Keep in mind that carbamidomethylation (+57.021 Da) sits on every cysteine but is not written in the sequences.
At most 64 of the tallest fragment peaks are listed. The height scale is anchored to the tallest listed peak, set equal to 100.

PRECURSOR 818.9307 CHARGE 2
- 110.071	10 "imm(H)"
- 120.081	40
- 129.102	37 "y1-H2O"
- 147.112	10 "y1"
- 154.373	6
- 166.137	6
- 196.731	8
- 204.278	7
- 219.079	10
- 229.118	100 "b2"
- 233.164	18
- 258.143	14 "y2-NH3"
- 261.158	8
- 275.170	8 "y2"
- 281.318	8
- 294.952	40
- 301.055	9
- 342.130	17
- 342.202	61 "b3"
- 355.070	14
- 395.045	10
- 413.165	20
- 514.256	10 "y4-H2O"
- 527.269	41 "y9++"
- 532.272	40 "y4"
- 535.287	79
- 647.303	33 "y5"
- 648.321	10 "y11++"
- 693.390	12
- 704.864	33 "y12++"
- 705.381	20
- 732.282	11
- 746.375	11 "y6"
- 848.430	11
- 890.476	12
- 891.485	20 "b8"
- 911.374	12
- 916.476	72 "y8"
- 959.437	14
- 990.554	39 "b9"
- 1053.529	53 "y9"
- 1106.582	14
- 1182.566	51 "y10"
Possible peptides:
#1 VEIIEHGLVDEQQK | near certain, 99%
Modifications: none
Precursor error: +0.0 ppm
Explained intensity: 62%
Protein: Splicing factor 3B subunit 1 (SF3B1, O75533)
Protein's organism: Homo sapiens
Neutral mass: 1635.847 Da
Order not fixed by the main ion series: V1-E2, G7-L8, E11-Q12

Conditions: The material is from Homo sapiens. The method of fragmentation was HCD.